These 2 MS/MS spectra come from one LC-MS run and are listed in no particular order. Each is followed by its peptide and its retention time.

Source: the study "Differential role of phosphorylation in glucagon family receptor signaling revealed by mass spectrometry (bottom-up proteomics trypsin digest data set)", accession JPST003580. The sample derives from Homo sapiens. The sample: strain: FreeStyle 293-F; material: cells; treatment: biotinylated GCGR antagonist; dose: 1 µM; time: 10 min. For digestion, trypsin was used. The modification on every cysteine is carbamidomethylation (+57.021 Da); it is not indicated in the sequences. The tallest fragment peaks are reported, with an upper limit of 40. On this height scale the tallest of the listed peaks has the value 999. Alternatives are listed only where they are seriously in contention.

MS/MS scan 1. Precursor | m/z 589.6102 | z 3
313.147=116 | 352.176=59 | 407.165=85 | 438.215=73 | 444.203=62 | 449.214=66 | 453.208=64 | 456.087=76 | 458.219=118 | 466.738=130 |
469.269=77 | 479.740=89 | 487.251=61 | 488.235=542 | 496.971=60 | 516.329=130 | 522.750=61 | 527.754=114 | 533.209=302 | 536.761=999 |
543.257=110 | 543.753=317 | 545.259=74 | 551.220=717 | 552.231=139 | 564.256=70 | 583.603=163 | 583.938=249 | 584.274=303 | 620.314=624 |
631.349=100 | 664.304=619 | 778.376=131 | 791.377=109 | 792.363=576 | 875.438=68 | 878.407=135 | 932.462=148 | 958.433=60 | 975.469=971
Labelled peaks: y4 516.33; y5 +D 631.35; y6 +C 791.38; y7 +S 878.41; y8 +P 975.47; y8++ 488.24; b4 407.17; b6 +SG 551.22; b7 +L 664.30; b8 +Q 792.36; y9-H2O++ 543.26; y9-NH3++ 543.75; b6-H2O 533.21; b10-H2O 958.43; p-H2O+++ 583.60; p-NH3+++ 583.94; internal QPS 313.15; p-NH3+++ M+1 584.27
ID: HGPDSGLQPSCDVNKR
Confidence: 0.99
RT (min): 18.8

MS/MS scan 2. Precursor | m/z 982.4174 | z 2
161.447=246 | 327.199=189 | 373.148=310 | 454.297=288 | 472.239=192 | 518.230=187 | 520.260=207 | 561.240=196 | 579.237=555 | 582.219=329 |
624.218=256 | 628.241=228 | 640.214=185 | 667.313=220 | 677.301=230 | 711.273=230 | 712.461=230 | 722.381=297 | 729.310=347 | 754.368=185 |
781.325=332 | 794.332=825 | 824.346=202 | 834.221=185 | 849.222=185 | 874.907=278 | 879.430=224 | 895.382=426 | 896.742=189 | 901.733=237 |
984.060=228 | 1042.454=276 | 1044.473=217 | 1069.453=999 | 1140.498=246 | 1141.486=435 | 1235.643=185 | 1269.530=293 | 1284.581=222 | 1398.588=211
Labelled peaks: y5 579.24; y7 +NT 794.33; y9 +FQ 1069.45; y10 +A 1140.50; y11 +E 1269.53; y12 +E 1398.59; y13++ +Y 781.33; b7 824.35; b8 +A 895.38; b9 +F 1042.45; b11 +QN 1284.58; b6-H2O 677.30
ID: ALSMYEEAFQNTSDSDR
Confidence: 0.99
RT (min): 48.4